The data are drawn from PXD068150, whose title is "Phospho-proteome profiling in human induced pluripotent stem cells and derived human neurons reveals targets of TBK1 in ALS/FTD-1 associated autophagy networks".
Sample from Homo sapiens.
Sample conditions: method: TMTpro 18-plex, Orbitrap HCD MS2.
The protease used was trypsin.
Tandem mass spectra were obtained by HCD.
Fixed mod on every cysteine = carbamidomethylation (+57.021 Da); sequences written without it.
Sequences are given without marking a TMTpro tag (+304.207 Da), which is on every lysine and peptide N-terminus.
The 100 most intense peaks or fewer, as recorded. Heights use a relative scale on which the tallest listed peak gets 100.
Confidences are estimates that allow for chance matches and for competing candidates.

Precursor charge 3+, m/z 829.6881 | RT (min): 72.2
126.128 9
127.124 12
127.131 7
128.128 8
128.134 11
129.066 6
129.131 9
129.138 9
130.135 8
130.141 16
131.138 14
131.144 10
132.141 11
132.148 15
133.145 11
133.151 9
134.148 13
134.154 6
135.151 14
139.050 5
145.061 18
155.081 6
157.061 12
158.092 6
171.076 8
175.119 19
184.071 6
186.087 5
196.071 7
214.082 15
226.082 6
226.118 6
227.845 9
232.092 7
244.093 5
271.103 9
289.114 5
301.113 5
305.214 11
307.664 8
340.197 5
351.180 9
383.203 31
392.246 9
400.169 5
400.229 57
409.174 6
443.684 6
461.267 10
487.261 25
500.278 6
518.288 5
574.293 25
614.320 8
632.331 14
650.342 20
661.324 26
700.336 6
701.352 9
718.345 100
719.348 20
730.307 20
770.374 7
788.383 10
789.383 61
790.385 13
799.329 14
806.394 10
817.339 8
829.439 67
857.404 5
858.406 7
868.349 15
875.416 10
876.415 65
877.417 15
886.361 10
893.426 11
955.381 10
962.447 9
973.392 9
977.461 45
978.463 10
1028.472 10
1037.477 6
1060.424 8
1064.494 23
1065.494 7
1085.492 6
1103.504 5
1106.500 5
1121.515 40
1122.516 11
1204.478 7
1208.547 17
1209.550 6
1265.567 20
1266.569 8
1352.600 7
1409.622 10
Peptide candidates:
- SS[+79.9663]GNSSSSGSGSGSTSAGSSSPGAR: 95%
- S[+79.9663]SGNSSSSGSGSGSTSAGSSSPGAR: 5%
Mods: phosphorylation on S2
Elemental formula: C84[13C]7H153N30[15N]2O47P
Theoretical neutral mass: 2486.0479 Da
Error: -2.2 ppm
Intensity explained: 78%
Cleavages seen: 18 of 24
Protein's organism: Homo sapiens
Fragment annotation, assuming the first: reporter ion 126.13 | reporter ion 127.12 | reporter ion 127.13 | reporter ion 128.13 | reporter ion 128.13 | AG internal 129.07 | reporter ion 129.13 | reporter ion 129.14 | reporter ion 130.14 | reporter ion 130.14 | reporter ion 131.14 | reporter ion 131.14 | reporter ion 132.14 | reporter ion 132.15 | reporter ion 133.15 | reporter ion 133.15 | reporter ion 134.15 | reporter ion 134.15 | reporter ion 135.15 | SG internal 145.06 | PG internal 155.08 | y1-17 158.09 | y1 175.12 | SSG-18 internal 214.08 | PGA internal 226.12 | SSG internal 232.09 | NSS-18 internal 271.10 | NSS internal 289.11 | whole tag 305.21 | y4-17 383.20 | b1 392.25 | y4 400.23 | b2-98 461.27 | y5 487.26 | b3-98 518.29 | y6 574.29 | b4-98 632.33 | y7 661.32 | y8-18 700.34 | y8 718.35 | y8 M+1 719.35 | b4 730.31 | y9 789.38 | y9 M+1 790.39 | b5-18 799.33 | b6-98 806.39 | b5 817.34 | y10-18 858.41 | y10 876.42 | y10 M+1 877.42 | b6-18 886.36 | b7-98 893.43 | b7-18 973.39 | y11 977.46 | y11 M+1 978.46 | b9-98 1037.48 | b8-18 1060.42 | y12 1064.49 | y12 M+1 1065.49 | y13-18 1103.50 | y13 1121.52 | y13 M+1 1122.52 | b10-18 1204.48 | y14 1208.55 | y14 M+1 1209.55 | y15 1265.57 | y15 M+1 1266.57 | y16 1352.60 | y17 1409.62